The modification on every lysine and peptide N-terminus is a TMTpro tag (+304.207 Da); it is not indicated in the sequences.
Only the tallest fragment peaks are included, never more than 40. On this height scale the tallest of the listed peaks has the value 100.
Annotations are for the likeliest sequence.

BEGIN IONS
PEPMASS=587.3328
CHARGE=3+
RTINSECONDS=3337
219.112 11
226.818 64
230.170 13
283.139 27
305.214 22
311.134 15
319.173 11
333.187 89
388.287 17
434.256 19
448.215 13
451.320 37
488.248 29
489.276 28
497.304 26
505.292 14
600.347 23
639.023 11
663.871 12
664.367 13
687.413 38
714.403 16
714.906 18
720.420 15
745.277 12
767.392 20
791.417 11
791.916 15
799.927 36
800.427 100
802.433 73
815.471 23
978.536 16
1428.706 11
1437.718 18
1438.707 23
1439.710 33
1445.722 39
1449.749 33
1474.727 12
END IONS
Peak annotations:
- y3, 333.187
- y4, 448.215
- y6++, 497.304
- y9++, 663.871
- b1, 434.256
- b2, 505.292
- b4, 767.392
- b5++, 600.347
- b7++, 714.403
- intact tag, 305.214
- b7++ M+1, 714.906
Sequence: EAFDKIDSAR [very strong, 99%]
Molecular formula: C65[13C]14H128N16[15N]4O24
Theoretical neutral mass: 1758.9761 Da
Error: +0.2 ppm
Matched intensity: 26%
Protein: Mevalonate kinase (Bd1628, Q6MMK0)
Observed mass: 1758.977 Da
Order taken from the database: F3-D4, S8-R10

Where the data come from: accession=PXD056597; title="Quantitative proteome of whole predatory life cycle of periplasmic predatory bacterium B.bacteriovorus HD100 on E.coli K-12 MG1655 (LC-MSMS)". Taxon: Bdellovibrio bacteriovorus HD100. Sample details: strain: HD100 and K-12 MG1655; material: cell pellet; genotype: wild type; medium: Ca/HEPES buffer. Protease for the digest: trypsin. The instrument was Orbitrap Fusion Lumos.